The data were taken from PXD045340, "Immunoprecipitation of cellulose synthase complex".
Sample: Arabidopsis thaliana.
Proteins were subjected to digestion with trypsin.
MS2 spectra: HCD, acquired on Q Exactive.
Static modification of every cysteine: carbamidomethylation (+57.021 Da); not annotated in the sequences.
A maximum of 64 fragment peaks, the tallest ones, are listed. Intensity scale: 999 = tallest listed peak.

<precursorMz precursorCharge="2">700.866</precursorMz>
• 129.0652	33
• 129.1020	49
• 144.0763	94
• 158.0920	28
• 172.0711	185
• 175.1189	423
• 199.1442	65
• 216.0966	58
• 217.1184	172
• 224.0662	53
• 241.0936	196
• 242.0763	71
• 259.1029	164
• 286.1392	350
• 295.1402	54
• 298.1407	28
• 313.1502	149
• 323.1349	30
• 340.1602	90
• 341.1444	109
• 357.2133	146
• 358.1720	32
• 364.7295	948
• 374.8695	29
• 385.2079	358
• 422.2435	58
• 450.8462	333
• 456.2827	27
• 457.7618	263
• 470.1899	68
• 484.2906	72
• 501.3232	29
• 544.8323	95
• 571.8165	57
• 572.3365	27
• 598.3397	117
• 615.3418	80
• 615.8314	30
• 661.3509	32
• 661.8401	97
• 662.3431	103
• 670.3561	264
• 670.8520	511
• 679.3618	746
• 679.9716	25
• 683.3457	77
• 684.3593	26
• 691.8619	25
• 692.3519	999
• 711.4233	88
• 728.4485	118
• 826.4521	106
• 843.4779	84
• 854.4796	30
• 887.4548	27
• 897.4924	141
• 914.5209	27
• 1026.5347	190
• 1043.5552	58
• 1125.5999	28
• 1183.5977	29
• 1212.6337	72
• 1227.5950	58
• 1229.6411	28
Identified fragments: a1 (144.0763), y1-NH3 (158.0920), b1 (172.0711), y1 (175.1189), b2-H2O (241.0936), b2-NH3 (242.0763), b2 (259.1029), b3-H2O (340.1602), b3-NH3 (341.1444), b3 (358.1720), y6++ (364.7295), y7++ (422.2435), y8++ (457.7618), b4-NH3 (470.1899), y4 (501.3232), y10++ (571.8165), y5-NH3 (598.3397), precursor-H2O++ (691.8619), precursor-NH3++ (692.3519), y6-NH3 (711.4233), y6 (728.4485), y7-NH3 (826.4521), y7 (843.4779), y8-NH3 (897.4924), y8 (914.5209), y9-NH3 (1026.5347), y9 (1043.5552), y10-NH3 (1125.5999), y11-NH3 (1212.6337)
Leading candidate: (carb)-QSVEADINGLRR
Chance of being right: 85%
Alternative assignments: none
Chemical formula: C56H97N21O21
Intensity explained: 53%
Backbone bonds with an ion: 8 of 11
Protein match: Keratin, type I cytoskeletal 10 (KRT10, P13645)
Location: 246-257